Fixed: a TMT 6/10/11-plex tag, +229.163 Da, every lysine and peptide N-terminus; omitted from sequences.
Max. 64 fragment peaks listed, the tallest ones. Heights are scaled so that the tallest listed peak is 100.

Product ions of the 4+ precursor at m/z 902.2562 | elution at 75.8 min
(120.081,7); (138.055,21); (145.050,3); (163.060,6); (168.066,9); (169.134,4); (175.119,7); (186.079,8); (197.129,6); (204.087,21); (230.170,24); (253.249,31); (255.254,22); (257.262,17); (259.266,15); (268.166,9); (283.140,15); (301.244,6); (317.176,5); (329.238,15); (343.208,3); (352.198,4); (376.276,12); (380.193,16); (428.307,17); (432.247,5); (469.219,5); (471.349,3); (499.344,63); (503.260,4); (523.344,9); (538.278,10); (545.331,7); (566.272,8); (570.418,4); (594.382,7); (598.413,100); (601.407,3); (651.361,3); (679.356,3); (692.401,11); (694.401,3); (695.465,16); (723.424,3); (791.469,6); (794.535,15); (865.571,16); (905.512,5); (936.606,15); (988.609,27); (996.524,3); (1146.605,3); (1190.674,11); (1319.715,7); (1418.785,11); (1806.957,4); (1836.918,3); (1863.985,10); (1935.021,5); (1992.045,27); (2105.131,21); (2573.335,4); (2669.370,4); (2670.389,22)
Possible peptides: {"VVAVPVAAPPGQWIGAGGSMIVESDKQTGAVR": "99%"}
Chemical formula: C155[13C]8H267N41[15N]2O46S; Calculated monoisotopic mass: 3604.9805 Da; Matched intensity: 66%; Bonds covered: 19 of 31; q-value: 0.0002; Protein: CBS domain-containing protein (KIW84_058323, A0A9D4X4N2); Taxon: Pisum sativum; Residues the ladder does not order: P10-W13, G18-I21, S24-D25, K26-V31
Fragment annotation:
- int(VP-28), 169.134
- y1, 175.119
- int(VP), 197.129
- cleaved tag, 230.170
- int(AVP), 268.166
- int(PGQ), 283.140
- a1, 301.244
- b1, 329.238
- int(PPGQ), 380.193
- b2, 428.307
- int(PGQW), 469.219
- a3, 471.349
- b3, 499.344
- int(PPGQW), 566.272
- a4, 570.418
- b4, 598.413
- y10-18^2, 651.361
- int(PPGQWI), 679.356
- b5, 695.465
- b6, 794.535
- b7, 865.571
- b8, 936.606
- y7, 988.609
- y18^2, 996.524
- y9, 1190.674
- y10, 1319.715
- y11, 1418.785
- y15, 1806.957
- y16, 1863.985
- y17, 1935.021
- y18, 1992.045
- y19, 2105.131
- y23, 2573.335
- y24, 2670.389

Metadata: Source species: Lathyrus oleraceus subsp. oleraceus. Sample conditions: material: seed protein isolate. The digest was prepared with trypsin. Note that the instrument was Q Exactive.